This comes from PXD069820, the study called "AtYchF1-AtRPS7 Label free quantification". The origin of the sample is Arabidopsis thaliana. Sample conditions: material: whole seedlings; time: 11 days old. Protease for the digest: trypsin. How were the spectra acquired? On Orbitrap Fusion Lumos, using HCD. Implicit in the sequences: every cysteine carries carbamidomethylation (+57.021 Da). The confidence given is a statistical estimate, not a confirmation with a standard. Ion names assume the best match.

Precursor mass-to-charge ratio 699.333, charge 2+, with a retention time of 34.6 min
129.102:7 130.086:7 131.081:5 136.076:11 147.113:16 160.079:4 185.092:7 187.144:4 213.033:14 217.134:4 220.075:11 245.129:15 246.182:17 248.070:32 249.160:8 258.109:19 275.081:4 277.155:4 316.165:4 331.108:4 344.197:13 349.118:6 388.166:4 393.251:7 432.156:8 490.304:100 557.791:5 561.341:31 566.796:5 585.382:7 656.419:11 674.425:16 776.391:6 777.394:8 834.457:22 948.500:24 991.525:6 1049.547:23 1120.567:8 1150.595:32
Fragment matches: 129.102 (y1-H2O), 130.086 (y1-NH3), 147.113 (y1), 217.134 (internal PF-CO), 220.075 (a2), 245.129 (internal PF), 246.182 (y2), 248.070 (b2), 275.081 (internal NC), 316.165 (internal APF), 331.108 (b3-H2O), 344.197 (internal PFV), 349.118 (b3), 388.166 (internal NCL), 393.251 (y3), 432.156 (b4-H2O), 490.304 (y4), 561.341 (y5), 566.796 (y10-H2O++), 674.425 (y6), 834.457 (y7), 948.500 (y8), 1049.547 (y9), 1150.595 (y10)
Leading candidate: SCTTNCLAPFVK
ID confidence: very strong
Competing matches: none found
Elemental formula: C59H96N16O19S2; Intensity explained: 76%; Bonds covered: 10 of 11; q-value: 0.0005; Termini: one end was not made by the enzyme; Stretches of unproven order: S1-C2